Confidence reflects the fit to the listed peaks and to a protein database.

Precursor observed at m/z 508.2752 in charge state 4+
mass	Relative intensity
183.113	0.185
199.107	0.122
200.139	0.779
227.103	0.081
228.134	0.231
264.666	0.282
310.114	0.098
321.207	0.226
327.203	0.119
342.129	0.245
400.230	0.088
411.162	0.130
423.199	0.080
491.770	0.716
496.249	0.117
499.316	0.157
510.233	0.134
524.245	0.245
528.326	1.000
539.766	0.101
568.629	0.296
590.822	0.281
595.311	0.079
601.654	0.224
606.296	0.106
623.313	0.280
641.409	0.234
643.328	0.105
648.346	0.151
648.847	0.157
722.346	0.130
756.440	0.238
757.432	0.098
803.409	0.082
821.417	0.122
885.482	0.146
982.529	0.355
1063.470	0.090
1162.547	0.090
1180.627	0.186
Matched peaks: 199.107 -> int. PT, 200.139 -> a2, 227.103 -> int. PQ[+0.9840], 228.134 -> b2, 264.666 -> y4^2, 310.114 -> int. GDH, 321.207 -> y5^2, 327.203 -> b3, 342.129 -> int. PQ[+0.9840]D, 411.162 -> int. TGDH, 423.199 -> int. GDHI, 491.770 -> y8^2, 528.326 -> y4, 568.629 -> y15^3, 590.822 -> y10^2, 601.654 -> y16^3, 641.409 -> y5, 756.440 -> y6, 885.482 -> y7, 982.529 -> y8, 1180.627 -> y10
Proposed peptide: NLVTGDHIPTPQ[+0.9840]DLPQRK
Reliability: 90%
Modified residues: deamidation on Q12
Formula: C88H144N26O29
Precursor mass error: +6.1 ppm
Matched intensity: 71%
Protein: Alpha-endosulfine (ENSA, O43768)
Observed mass: 2029.072 Da
Order taken from the database: N1-L2, T4-I8, P9-T10, P15-K18

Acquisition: Taxonomy: Homo sapiens. Recorded for this sample: run type: fraction series; material: cell lysate tryptic digest; method: 2D SCX-RP UHPLC-MS/MS, long gradients; fraction: SCX 100 mM salt step. Proteins were cut into peptides with trypsin. Spectra were acquired by HCD fragmentation.